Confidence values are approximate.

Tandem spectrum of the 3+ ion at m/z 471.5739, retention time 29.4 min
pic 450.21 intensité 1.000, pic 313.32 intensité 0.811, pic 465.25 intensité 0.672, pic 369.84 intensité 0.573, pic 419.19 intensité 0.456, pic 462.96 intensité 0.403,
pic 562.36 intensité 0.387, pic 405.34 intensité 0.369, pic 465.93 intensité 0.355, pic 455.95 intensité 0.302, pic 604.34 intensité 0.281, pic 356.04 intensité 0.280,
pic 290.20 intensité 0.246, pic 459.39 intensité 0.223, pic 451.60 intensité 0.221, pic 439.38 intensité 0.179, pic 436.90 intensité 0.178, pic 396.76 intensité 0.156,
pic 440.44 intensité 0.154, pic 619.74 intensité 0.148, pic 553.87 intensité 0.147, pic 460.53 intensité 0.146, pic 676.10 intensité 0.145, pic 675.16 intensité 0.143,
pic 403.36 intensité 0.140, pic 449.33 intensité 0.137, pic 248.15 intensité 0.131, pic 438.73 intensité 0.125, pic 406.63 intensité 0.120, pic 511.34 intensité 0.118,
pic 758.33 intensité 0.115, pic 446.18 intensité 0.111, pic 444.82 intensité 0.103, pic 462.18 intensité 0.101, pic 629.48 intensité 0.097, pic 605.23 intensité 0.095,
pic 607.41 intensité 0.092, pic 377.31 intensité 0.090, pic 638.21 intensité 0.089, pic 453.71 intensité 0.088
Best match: (+229.16)-GSHNLAQADDR - 0.98
PTMs: a TMT 6/10/11-plex tag on the N-terminus
Monoisotopic mass: 1411.7007 Da
Precursor error: -0.6 ppm
Explained intensity: 37%
Precursor neutral mass: 1411.700 Da
Explained peaks:
290.20: y2
604.34: y5
675.16: y6
511.34: b3
313.32: b4++
369.84: b5++
562.36: b9++
619.74: b10++
607.41: b4-H2O
405.34: y3 or b6++
465.93: precursor-H2O+++
605.23: y5 isotope

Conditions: Sample species: Paratrimastix pyriformis. Sample details: material: cells; tmt channels: differential centrifugation subcellular fractions (LOPIT). The protease here was trypsin. Acquisition details: instrument Orbitrap Fusion, fragmentation CID. Fragment tolerance: 0.5 m/z.